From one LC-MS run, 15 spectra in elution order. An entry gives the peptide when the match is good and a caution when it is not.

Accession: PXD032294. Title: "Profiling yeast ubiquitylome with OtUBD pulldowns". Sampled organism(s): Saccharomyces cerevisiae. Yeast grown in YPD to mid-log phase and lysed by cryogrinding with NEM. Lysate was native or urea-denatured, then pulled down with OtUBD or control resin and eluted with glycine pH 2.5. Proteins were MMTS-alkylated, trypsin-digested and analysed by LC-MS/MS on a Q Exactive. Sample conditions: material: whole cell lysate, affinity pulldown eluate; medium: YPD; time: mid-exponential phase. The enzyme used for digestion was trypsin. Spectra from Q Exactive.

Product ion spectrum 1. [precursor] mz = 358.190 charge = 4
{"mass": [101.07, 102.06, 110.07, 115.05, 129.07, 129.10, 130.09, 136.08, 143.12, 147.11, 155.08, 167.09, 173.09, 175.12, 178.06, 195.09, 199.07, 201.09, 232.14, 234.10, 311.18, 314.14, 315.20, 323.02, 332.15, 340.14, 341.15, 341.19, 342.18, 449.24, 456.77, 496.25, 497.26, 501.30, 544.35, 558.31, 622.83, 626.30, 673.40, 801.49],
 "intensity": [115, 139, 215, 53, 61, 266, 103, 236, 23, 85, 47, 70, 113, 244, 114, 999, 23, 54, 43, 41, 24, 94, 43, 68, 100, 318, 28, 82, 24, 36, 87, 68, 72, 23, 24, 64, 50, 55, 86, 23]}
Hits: {"GGAEDAQKEQIRK": "90%"}
Modifications: none
Molecular formula: C58H100N20O22
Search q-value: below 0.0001
Order not shown by the fragments: D5-Q7, Q10-R12
Peak assignments:
Q immonium	101.07
E immonium	102.06
b2	115.05
y1-H2O	129.10
y1-NH3	130.09
y1	147.11
y7-NH3++	456.77
y4	544.35
y9++	558.31
y10++	622.83
y5	673.40
y6	801.49

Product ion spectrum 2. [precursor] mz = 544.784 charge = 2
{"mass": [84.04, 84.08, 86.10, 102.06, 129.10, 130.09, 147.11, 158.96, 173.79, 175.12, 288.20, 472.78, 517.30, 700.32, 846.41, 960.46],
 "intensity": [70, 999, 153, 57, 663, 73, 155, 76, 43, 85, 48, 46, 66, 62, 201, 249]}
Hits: {"KNAEEQLEK": "99%"}
Modifications: none
Molecular formula: C45H77N13O18
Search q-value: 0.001
Order not shown by the fragments: A3-E5, L7-E8
Peak assignments:
E-H2O immonium	84.04
K-NH3 immonium	84.08
L/I immonium	86.10
E immonium	102.06
y1-H2O	129.10
y1-NH3	130.09
y1	147.11
y4	517.30
b6	700.32
y7	846.41
y8	960.46

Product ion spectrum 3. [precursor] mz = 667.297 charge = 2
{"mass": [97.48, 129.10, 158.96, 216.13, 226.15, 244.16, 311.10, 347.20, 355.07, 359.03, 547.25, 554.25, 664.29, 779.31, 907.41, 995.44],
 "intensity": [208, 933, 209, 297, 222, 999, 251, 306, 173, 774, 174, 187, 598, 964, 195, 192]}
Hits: {"[-17.0265]-QEVSKDSDDTAR": "90%"}
Modifications: cyclisation to pyroglutamate on the N-terminus
Molecular formula: C52H84N16O25
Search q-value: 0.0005
Order not shown by the fragments: Q1-E2, V3-S4, S7-D9, T10-R12
Peak assignments:
y3	347.20
y10++	547.25
y6	664.29
y7	779.31
y8	907.41

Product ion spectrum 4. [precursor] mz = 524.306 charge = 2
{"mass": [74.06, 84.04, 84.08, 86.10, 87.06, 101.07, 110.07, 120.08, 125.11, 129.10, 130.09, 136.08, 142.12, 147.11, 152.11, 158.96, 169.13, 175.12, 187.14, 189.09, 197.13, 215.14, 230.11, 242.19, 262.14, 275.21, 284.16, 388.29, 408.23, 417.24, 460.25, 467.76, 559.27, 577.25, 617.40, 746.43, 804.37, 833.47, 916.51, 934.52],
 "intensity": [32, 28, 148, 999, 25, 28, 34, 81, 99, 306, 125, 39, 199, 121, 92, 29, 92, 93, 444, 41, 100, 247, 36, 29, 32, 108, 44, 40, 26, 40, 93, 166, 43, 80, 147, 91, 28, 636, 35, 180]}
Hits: {"LTSETQLKK": "99%"}
Modifications: none
Molecular formula: C45H82N12O16
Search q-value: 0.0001
Order not shown by the fragments: T5-Q6
Peak assignments:
T immonium	74.06
E-H2O immonium	84.04
K-NH3 immonium	84.08
L/I immonium	86.10
Q immonium	101.07
y1-H2O	129.10
y1-NH3	130.09
y1	147.11
a2	187.14
int TS	189.09
b2-H2O	197.13
b2	215.14
int TQ	230.11
int LK	242.19
y2	275.21
b3-H2O	284.16
y3	388.29
y7-H2O++	408.23
y7++	417.24
y8++	467.76
y5	617.40
y6	746.43
y7	833.47
y8-H2O	916.51
y8	934.52

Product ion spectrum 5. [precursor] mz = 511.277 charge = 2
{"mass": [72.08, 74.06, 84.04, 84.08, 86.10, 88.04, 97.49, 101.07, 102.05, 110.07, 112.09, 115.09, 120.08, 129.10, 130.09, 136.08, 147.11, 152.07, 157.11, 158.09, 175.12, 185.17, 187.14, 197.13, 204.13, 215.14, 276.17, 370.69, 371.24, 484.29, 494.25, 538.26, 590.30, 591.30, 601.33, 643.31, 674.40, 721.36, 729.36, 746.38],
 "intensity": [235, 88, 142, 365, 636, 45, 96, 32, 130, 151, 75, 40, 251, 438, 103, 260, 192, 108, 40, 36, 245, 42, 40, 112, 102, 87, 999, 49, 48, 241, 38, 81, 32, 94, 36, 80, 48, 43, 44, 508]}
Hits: {"RIVDFDTR": "80%"}
Peak assignments:
V immonium	72.08
T immonium	74.06
L/I immonium	86.10
D immonium	88.04
R-NH3 immonium	112.09
F immonium	120.08
y1-H2O	157.11
y1-NH3	158.09
y1	175.12
y2	276.17
b4	484.29
y4	538.26
b6-NH3	729.36
b6	746.38

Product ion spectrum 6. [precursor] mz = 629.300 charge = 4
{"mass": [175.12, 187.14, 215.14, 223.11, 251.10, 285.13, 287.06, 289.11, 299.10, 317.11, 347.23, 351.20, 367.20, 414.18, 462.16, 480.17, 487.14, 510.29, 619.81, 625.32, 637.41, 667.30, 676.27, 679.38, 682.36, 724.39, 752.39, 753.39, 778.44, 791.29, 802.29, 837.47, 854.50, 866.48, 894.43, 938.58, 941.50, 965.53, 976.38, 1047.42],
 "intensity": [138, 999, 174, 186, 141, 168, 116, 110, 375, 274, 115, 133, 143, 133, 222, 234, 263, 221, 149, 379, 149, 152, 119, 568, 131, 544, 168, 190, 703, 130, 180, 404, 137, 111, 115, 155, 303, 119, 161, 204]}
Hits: {"HC[+45.9877]AEISDPTM[+15.9949]LLTTEKDLAHAR": "60%"}
Peak assignments:
y1	175.12
b2	287.06
b4	487.14
y6	682.36
b7	802.29

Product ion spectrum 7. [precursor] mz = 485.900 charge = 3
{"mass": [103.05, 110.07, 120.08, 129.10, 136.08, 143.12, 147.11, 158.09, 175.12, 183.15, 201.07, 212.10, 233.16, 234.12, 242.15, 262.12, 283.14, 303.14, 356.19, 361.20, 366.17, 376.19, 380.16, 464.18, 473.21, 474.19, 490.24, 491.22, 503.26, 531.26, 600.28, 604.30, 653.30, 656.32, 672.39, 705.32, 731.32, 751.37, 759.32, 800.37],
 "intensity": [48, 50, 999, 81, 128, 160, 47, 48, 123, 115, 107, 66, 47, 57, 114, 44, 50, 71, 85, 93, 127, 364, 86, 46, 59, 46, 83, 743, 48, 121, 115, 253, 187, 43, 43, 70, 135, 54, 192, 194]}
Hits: {"IQNFSDFLDSNR": "99%"}
Modifications: none
Molecular formula: C63H94N18O22
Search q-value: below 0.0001
Order not shown by the fragments: I1-Q2, S5-D6, S10-N11
Peak assignments:
F immonium	120.08
y1-NH3	158.09
y1	175.12
int NF-CO	234.12
b2	242.15
int NF	262.12
b3	356.19
y3	376.19
int NFSD	464.18
y4-H2O	473.21
y4-NH3	474.19
y4	491.22
b4	503.26
y5	604.30
b6	705.32
y6	751.37

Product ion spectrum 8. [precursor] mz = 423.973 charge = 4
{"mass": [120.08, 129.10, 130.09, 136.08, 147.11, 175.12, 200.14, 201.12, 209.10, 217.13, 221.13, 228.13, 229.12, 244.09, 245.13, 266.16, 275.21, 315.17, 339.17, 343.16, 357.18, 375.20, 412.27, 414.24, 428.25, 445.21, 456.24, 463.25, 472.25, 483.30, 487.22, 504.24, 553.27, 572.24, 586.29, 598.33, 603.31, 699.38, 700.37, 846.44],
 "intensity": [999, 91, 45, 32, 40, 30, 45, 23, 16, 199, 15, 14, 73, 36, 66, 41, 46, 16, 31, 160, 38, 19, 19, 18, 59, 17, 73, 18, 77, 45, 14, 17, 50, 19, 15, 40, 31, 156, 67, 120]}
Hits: {"VENLFFPFTDAHKK": "99%"}
Modifications: none
Molecular formula: C81H117N19O21
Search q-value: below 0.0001
Order not shown by the fragments: V1-E2
Peak assignments:
F immonium	120.08
y1-H2O	129.10
y1-NH3	130.09
y1	147.11
int NL-CO	200.14
a2	201.12
int AH	209.10
int FP-CO	217.13
int NL	228.13
b2	229.12
int EN	244.09
int FP	245.13
int HK	266.16
y2	275.21
y8+++	315.17
int ENL-H2O	339.17
b3	343.16
int ENL	357.18
int NLF	375.20
y3	412.27
a4	428.25
b4	456.24
y8-H2O++	463.25
y8++	472.25
y4	483.30
int ENLF	504.24
b5-NH3	586.29
y5	598.33
b5	603.31
y6	699.38
y7	846.44

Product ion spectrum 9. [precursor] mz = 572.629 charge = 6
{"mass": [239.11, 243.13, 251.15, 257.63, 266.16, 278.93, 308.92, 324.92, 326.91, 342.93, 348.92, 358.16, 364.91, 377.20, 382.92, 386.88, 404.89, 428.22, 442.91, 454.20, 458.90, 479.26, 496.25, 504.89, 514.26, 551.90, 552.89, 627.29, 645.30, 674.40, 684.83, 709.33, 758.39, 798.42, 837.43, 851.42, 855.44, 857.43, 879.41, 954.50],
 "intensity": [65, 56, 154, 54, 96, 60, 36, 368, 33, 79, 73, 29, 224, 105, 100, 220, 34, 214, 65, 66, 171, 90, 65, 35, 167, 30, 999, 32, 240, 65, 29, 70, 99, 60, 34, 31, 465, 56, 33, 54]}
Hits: {"DLLHKPEYYGIKPEWIDHEIVPIMHTEK": "90%"}
Modifications: none
Molecular formula: C160H240N38O44S
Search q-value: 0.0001
Order not shown by the fragments: D1-H4, K5-I20, P22-I23, T26-K28
Peak assignments:
y4++	257.63
y3	377.20
y7++	428.22
b4	479.26
y4-H2O	496.25
y4	514.26
y5-H2O	627.29
y5	645.30
int PIMHTE	709.33
y7-H2O	837.43
y7	855.44
y8	954.50

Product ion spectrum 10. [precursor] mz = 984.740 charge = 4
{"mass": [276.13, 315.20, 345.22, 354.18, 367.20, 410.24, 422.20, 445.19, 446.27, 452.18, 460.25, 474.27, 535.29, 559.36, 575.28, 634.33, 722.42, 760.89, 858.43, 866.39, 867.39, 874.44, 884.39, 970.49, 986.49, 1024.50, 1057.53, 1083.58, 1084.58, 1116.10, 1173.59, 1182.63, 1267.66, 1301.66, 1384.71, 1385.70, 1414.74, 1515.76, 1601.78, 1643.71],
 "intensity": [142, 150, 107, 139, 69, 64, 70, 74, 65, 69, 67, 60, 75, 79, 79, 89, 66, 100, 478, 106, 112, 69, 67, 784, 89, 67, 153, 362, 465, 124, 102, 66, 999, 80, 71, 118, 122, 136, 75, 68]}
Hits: {"FQPQQYQEQYDLHPISVPSLHVQGELDTITEPAK": "60%"}
Peak assignments:
b2	276.13
y3	315.20
int QPQ	354.18
y14-NH3++	760.89
y8	874.44
y9-NH3	970.49
y21++	1116.10
y11	1173.59
y12	1301.66

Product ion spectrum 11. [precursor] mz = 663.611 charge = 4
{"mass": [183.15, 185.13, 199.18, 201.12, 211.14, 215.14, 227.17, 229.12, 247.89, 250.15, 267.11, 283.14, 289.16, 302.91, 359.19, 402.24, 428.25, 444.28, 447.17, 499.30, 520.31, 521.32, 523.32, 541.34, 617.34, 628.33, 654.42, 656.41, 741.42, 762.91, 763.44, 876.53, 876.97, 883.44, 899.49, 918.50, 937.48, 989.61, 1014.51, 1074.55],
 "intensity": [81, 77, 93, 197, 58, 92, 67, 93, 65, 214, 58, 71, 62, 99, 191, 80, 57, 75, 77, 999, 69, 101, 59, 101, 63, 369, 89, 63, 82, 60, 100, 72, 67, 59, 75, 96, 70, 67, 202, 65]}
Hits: {"KAEVILNEKELQEIDASLEPLGGR": "90%"}
Modifications: none
Molecular formula: C115H195N31O40
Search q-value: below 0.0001
Order not shown by the fragments: K1-V4, N7-E13, A16-S17, G22-R24
Peak assignments:
int PL-CO	183.15
int IL-CO	199.18
int SL	201.12
int PL	211.14
int IL	227.17
int EV	229.12
y5++	250.15
y3	289.16
y4	402.24
b4	428.25
y5	499.30
b5-H2O	523.32
b5	541.34
y6	628.33
b6	654.42
y7	741.42
b13++	762.91
b15++	876.97
y9	899.49
y10	1014.51

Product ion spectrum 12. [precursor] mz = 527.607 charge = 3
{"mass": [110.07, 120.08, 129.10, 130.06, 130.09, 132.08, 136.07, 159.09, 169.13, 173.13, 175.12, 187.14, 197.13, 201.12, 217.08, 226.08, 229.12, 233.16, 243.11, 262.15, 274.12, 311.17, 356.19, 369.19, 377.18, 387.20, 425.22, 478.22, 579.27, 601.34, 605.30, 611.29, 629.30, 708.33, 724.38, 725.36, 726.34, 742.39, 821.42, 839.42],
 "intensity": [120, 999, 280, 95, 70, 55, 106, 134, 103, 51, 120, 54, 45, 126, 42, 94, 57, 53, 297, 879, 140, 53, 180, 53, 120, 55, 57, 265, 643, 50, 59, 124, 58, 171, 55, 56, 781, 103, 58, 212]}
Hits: {"NQISWLLFTTDSR": "99%"}
Modifications: none
Molecular formula: C71H109N19O22
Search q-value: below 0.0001
Order not shown by the fragments: N1-Q2, S4-W5
Peak assignments:
F immonium	120.08
W immonium	159.09
int IS-CO	173.13
y1	175.12
int IS	201.12
int TD	217.08
b2-NH3	226.08
b2	243.11
y2	262.15
int SW	274.12
b3	356.19
int ISW-H2O	369.19
y3	377.18
int ISW	387.20
b4-H2O	425.22
y4	478.22
y5	579.27
b5-H2O	611.29
b5	629.30
y6-H2O	708.33
b6-H2O	724.38
b6-NH3	725.36
y6	726.34
b6	742.39
y7-H2O	821.42
y7	839.42

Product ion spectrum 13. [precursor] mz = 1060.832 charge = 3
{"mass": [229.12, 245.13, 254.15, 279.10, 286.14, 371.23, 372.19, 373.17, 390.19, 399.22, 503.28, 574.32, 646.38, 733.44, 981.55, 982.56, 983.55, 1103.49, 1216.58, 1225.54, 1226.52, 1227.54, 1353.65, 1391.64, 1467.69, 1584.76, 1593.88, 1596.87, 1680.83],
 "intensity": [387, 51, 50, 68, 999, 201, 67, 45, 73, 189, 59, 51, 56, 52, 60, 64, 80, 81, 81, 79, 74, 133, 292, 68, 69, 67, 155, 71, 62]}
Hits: {"DLGIYDYTDSDLETLIHLDDNANAIQDK": "90%"}
Modifications: none
Molecular formula: C137H210N34O53
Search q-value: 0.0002
Order not shown by the fragments: D1-L2, Y5-E13, T14-I16, D19-N23, Q26-K28
Peak assignments:
b2	229.12
int YD	279.10
b3	286.14
a4	371.23
y3-H2O	372.19
y3-NH3	373.17
y3	390.19
b4	399.22
y4	503.28
y5	574.32
y10	1103.49
y11	1216.58
y12	1353.65
y24++	1391.64
y26-H2O++	1467.69
y15	1680.83

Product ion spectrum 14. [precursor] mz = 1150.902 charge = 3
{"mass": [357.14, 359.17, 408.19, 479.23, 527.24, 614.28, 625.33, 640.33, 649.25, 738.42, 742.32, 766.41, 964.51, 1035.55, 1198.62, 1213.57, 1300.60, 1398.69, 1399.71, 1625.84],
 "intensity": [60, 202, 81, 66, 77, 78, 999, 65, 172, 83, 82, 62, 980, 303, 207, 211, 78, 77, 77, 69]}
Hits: {"NMIYGYGPAFVSPGDSVAIIAEYAPEIPYFAK": "90%"}
Modifications: none
Molecular formula: C164H236N34O46S
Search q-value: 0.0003
Order not shown by the fragments: N1-I3, Y4-Y6, G7-V11, P13-I20, A21-E22, P25-E26, P28-K32
Peak assignments:
int SPGD	357.14
b3	359.17
int MIY	408.19
int PYFA	479.23
y5	625.33
y6	738.42
b6	742.32
y8	964.51
y9	1035.55
y10	1198.62
b11	1213.57
b12	1300.60
y12	1398.69

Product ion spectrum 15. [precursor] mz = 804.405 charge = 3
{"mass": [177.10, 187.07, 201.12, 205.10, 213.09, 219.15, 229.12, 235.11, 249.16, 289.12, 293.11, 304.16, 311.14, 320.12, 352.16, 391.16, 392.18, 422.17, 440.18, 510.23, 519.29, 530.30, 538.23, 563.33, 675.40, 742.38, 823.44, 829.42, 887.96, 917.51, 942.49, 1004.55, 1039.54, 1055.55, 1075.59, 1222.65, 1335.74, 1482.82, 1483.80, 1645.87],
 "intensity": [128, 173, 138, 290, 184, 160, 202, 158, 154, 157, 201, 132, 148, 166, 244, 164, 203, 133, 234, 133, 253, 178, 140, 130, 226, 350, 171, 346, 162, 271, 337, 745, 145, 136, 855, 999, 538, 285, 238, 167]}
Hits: {"ADFGFVEYFLFASIERPGAFK": "99%"}
Modifications: none
Molecular formula: C118H163N25O30
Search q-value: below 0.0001
Order not shown by the fragments: A1-D2, Y8-F9, I14-R16, P17-K21
Peak assignments:
int FG-CO	177.10
b2	187.07
int SI	201.12
int FG	205.10
int VE	229.12
int EY	293.11
int GFV	304.16
int YF	311.14
int DFG	320.12
int FGF	352.16
b4	391.16
int VEY	392.18
int EYF-H2O	422.17
int EYF	440.18
a5	510.23
y5	519.29
b5	538.23
y19+++	742.38
y14++	823.44
y15++	887.96
y8	917.51
y9	1004.55
y18++	1039.54
y10	1075.59
y11	1222.65
y12	1335.74
y14	1645.87